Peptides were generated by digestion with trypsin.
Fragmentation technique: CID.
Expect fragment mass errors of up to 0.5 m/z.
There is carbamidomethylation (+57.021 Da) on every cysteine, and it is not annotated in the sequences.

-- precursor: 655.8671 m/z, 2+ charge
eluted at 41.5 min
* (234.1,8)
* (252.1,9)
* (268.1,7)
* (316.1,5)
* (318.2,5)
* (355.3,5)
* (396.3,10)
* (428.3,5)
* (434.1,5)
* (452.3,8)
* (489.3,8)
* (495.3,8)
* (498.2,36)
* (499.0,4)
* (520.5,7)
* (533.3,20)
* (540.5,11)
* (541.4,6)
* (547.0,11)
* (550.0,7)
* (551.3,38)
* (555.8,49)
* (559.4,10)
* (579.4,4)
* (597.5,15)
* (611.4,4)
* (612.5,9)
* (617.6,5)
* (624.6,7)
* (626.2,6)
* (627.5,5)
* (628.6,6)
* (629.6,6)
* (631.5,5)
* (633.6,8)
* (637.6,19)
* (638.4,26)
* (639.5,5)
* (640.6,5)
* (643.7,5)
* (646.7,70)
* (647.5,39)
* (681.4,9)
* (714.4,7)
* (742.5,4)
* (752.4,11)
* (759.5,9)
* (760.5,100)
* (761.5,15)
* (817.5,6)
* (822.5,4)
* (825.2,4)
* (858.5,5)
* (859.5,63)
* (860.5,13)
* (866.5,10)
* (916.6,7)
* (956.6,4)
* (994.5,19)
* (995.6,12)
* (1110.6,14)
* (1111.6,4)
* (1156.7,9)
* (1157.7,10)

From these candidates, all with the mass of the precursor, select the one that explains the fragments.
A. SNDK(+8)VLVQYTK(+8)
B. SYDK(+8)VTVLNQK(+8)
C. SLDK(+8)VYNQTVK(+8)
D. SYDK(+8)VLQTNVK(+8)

Answer: C, SLDK(+8)VYNQTVK(+8).

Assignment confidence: 0.99
Peak labels:
y6 760.5
parent-18^2 646.7
y7 859.5
y9^2 555.8
b5 551.3
y8^2 498.2
b5-18 533.3
y5 597.5
y6 M+1 761.5
y9 1110.6
y7 M+1 860.5
y8 995.6
y9-18^2 547.0
b10 1156.7
y10^2 612.5
b4 452.3
b6 714.4
y3 355.3
b3 316.1
b8 956.6
y9 M+1 1111.6
y5-18 579.4